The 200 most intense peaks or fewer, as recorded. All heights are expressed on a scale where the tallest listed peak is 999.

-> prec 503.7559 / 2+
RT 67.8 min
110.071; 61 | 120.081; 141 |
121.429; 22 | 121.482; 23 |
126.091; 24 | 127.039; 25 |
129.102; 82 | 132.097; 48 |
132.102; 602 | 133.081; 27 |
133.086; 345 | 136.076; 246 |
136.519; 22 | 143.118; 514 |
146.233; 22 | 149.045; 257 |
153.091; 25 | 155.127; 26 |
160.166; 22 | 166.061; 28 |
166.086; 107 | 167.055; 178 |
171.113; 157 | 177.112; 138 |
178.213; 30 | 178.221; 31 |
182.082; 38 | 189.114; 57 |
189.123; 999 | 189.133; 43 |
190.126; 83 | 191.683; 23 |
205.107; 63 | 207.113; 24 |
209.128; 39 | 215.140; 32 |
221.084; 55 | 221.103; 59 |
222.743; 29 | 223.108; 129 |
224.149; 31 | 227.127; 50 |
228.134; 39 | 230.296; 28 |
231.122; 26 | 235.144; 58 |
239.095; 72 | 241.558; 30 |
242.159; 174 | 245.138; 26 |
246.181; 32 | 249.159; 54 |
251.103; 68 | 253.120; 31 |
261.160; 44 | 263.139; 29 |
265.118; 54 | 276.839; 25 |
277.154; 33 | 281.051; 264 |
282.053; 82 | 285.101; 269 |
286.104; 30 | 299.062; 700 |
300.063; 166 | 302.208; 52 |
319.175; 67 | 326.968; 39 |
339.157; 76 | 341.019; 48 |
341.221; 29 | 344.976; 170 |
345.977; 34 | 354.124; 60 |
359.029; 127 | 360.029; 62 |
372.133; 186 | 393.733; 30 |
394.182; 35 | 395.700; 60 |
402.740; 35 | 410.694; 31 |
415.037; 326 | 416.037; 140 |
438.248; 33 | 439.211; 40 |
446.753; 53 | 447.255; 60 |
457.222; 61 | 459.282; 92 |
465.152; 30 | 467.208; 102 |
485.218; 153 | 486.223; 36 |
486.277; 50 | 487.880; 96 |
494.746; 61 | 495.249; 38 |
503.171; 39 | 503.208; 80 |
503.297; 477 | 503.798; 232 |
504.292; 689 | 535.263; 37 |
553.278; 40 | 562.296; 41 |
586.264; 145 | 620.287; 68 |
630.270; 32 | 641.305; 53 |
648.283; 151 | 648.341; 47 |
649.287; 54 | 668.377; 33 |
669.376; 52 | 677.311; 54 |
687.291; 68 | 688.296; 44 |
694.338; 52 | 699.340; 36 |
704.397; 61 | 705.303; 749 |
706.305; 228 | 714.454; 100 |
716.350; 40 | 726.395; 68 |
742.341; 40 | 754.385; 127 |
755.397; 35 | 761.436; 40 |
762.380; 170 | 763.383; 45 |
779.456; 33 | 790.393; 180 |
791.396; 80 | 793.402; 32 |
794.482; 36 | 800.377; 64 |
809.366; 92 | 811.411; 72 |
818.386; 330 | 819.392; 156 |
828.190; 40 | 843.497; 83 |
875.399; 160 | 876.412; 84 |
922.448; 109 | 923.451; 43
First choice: M(+15.99)HSLYGLGL
Reliability: near certain
Modified residues: oxidation on M1; Molecular formula: C45H71N11O13S; Monoisotopic mass: 1005.4954 Da; Matched intensity: 38%; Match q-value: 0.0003; Protein: Protein Tob1 (TOB1, P50616); Protein positions: 226-234; Species: Homo sapiens
Ion assignments: imm. H 110.071; y1 132.102; imm. Y 136.076; y2-H2O 171.113; y2 189.123; y2 M+1 190.126; b2-CH4SO 221.103; internal GLG 228.134; b2 285.101; b2 M+1 286.104; y3 302.208; y4-H2O 341.221; b3-H2O 354.124; b3 372.133; a4 457.222; b4-H2O 467.208; b4 485.218; b4 M+1 486.223; parent-H2O++ 494.746; parent-H2O++ M+1 495.249; a5 620.287; b5-H2O 630.270; b6-CH4SO 641.305; b5 648.283; b5 M+1 649.287; a6 677.311; b6-H2O 687.291; b6-H2O M+1 688.296; y7-H2O 704.397; b6 705.303; b6 M+1 706.305; b7-CH4SO 754.385; a7 790.393; a7 M+1 791.396; b7-H2O 800.377; b8-CH4SO 811.411; b7 818.386; b7 M+1 819.392

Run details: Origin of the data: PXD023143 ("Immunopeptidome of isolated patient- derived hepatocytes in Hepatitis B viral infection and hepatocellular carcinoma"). The biological material was derived from Homo sapiens. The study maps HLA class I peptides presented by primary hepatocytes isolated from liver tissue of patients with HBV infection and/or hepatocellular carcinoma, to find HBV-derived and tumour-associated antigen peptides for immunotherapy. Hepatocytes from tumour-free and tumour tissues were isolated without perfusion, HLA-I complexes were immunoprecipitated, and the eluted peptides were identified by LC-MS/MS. Experimental condition: extract: HLA-I bound peptides (immunoprecipitation). No protease step here; the peptides were measured undigested. Fragmentation was carried out by HCD, with Orbitrap Fusion Lumos as the instrument.